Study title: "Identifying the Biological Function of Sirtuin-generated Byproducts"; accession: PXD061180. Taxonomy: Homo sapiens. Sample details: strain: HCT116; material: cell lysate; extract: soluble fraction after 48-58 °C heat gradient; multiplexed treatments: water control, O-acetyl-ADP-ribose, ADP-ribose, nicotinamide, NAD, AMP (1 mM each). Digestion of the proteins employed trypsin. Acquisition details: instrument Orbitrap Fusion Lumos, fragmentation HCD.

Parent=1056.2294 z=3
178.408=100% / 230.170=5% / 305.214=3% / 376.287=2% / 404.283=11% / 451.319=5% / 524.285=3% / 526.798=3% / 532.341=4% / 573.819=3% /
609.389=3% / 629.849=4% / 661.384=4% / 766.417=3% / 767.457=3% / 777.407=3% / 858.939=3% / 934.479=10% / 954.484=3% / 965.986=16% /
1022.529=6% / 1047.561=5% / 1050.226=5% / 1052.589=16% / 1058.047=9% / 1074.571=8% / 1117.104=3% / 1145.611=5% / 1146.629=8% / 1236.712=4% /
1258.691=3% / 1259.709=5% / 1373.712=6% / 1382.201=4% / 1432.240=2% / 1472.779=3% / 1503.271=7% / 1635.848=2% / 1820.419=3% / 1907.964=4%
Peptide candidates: unidentified